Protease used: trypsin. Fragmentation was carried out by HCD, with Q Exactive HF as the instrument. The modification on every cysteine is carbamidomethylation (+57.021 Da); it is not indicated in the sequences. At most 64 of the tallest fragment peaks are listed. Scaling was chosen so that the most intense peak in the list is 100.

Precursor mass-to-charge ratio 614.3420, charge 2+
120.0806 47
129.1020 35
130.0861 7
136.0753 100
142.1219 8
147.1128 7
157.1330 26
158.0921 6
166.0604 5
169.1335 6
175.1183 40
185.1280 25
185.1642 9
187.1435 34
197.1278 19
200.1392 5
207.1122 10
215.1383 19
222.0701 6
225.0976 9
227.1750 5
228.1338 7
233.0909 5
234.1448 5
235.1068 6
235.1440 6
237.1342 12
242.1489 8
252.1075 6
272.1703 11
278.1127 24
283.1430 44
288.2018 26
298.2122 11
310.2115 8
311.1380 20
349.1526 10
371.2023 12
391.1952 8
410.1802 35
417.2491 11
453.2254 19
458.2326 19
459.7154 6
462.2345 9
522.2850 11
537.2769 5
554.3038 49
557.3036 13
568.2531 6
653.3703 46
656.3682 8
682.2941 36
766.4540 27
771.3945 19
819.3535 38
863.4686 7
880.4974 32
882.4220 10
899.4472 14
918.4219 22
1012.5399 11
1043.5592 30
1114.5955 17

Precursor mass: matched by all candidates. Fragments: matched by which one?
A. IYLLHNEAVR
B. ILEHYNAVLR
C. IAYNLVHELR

The answer is C, IAYNLVHELR.

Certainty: very strong
Explained peaks: 175.1183 = y1 | 288.2018 = y2 | 554.3038 = y4 | 653.3703 = y5 | 766.4540 = y6 | 880.4974 = y7 | 1043.5592 = y8 | 522.2850 = y8²⁺ | 1114.5955 = y9 | 185.1280 = b2 | 462.2345 = b4 | 158.0921 = y1-NH3 | 537.2769 = y4-NH3 | 863.4686 = y7-NH3 | 557.3036 = b5-H2O | 656.3682 = b6-H2O | 157.1330 = a2 | 200.1392 = NL-CO internal | 207.1122 = AY-CO internal | 228.1338 = NL internal | 235.1068 = AY internal | 237.1342 = VH internal | 278.1127 = YN internal | 391.1952 = YNL internal | 136.0753 = Imm-Y
Probable co-eluting peptide: FYVHNDMFR, charge 2, m/z 614.78; its peaks: 311.1380 = b2 | 453.2254 = y3 | 568.2531 = y4 | 682.2941 = y5 | 819.3535 = y6 | 918.4219 = y7